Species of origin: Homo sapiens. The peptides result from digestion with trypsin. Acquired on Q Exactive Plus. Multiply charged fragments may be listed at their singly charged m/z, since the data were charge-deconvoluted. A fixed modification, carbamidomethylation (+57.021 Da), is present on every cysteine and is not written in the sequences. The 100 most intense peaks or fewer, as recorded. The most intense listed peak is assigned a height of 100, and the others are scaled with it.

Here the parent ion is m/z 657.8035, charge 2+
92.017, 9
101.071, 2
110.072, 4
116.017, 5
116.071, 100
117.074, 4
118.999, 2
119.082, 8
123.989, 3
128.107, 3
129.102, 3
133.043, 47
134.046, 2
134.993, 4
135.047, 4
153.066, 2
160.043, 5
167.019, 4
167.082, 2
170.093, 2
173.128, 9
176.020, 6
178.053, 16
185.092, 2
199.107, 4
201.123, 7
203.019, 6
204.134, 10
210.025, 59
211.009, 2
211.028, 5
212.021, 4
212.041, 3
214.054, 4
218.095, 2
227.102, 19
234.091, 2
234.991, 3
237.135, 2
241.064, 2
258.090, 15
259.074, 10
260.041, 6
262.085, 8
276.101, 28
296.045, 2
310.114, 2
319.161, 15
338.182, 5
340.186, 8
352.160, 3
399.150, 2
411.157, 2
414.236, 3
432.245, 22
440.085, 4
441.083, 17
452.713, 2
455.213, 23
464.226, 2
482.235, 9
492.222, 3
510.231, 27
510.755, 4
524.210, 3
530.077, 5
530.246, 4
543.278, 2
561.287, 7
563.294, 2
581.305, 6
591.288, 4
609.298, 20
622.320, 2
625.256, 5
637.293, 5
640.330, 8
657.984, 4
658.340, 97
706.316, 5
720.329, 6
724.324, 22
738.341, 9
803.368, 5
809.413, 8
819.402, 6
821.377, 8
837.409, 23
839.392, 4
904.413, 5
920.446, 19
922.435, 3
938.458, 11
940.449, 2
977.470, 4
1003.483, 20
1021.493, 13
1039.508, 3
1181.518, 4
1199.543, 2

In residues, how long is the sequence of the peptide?
Peptide length = 12 residues.

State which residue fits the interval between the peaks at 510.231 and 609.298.
For a gap of 99.067, the match is valine (V), with residue mass 99.068.

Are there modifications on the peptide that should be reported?
Modifications to report: none.

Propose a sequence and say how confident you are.
VTGDHVDLTTCP
Certainty: 99%

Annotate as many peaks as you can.
110.072 imm H, 116.071 y1, 117.074 y1 M+1, 133.043 imm C(cam), 134.046 imm C(cam) M+1, 173.128 a2, 201.123 b2, 258.090 y2-H2O, 276.101 y2, 310.114 internal GDH, 352.160 internal DHV, 482.235 a5, 492.222 b5-H2O, 510.231 b5, 581.305 a6, 609.298 b6, 706.316 y6, 724.324 b7, 809.413 a8, 819.402 b8-H2O, 837.409 b8, 920.446 b9-H2O, 938.458 b9, 1021.493 b10-H2O, 1039.508 b10, 1181.518 b11-H2O, 1199.543 b11

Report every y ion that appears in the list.
y1, y2 and y6.

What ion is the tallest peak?
Peak m/z 116.071 -> y1: the last residue (P), charge 1+.

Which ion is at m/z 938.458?
The ion observed at m/z 938.458 is b9. It represents the first 9 residues (VTGDHVDLT), charge 1+.